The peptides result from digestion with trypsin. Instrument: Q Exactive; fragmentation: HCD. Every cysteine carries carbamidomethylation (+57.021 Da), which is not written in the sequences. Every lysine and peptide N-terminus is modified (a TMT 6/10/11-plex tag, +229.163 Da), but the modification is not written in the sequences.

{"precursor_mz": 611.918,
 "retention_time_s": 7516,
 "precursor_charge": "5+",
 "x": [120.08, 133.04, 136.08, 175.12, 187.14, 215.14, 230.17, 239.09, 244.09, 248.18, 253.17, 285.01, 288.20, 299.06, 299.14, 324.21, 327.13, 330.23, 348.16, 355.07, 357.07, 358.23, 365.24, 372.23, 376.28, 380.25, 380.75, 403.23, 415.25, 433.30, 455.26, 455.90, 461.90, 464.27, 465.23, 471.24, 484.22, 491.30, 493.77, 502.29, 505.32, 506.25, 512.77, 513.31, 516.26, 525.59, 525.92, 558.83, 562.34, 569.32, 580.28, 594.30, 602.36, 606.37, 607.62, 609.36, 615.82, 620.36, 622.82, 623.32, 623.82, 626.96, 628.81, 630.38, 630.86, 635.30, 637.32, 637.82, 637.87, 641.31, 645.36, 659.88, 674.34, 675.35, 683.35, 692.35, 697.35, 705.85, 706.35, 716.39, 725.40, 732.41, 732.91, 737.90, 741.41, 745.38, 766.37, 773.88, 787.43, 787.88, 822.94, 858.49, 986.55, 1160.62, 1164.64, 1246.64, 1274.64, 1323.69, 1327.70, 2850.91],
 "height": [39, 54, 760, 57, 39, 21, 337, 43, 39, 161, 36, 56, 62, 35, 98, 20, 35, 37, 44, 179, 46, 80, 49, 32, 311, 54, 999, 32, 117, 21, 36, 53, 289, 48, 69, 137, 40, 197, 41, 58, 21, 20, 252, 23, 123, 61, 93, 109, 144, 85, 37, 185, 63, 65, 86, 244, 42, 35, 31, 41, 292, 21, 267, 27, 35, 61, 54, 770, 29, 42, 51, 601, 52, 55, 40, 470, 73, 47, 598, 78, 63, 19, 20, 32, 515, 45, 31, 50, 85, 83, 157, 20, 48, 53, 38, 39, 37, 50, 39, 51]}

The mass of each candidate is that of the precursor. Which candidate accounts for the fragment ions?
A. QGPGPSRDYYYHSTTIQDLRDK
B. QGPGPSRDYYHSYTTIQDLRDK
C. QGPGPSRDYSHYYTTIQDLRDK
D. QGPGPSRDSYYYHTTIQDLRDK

C; QGPGPSRDYSHYYTTIQDLRDK. b and y ions matched: 14 for A, 17 for B, 22 for C and 15 for D.

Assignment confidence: 99%
Interpreted peaks:
| m/z | ion |
|---|---|
| 376.28 | y(1)+ |
| 491.30 | y(2)+ |
| 324.21 | y(3)++ |
| 380.75 | y(4)++ |
| 502.29 | y(6)++ |
| 558.83 | y(7)++ |
| 609.36 | y(8)++ |
| 659.88 | y(9)++ |
| 741.41 | y(10)++ |
| 822.94 | y(11)++ |
| 358.23 | b(1)+ |
| 415.25 | b(2)+ |
| 569.32 | b(4)+ |
| 455.26 | b(7)++ |
| 512.77 | b(8)++ |
| 594.30 | b(9)++ |
| 1274.64 | b(10)+ |
| 637.82 | b(10)++ |
| 706.35 | b(11)++ |
| 471.24 | b(11)+++ |
| 787.88 | b(12)++ |
| 525.59 | b(12)+++ |
| 630.38 | y(3)-NH3+ |
| 372.23 | y(4)-NH3++ |
| 858.49 | y(5)-NH3+ |
| 986.55 | y(6)-NH3+ |
| 493.77 | y(6)-NH3++ |
| 732.41 | y(10)-H2O++ |
| 628.81 | b(10)-H2O++ |
| 697.35 | b(11)-H2O++ |
| 330.23 | a(1)+ |
| 1246.64 | a(10)+ |
| 187.14 | internal TI-CO |
| 215.14 | internal TI |
| 244.09 | internal QD |
| 299.14 | internal YY-CO |
| 327.13 | internal YY |
| 136.08 | immonium Y |
| 230.17 | intact tag |
| 525.92 | b(12)+++ M+1 |
| 732.91 | y(10)-H2O++ M+1 |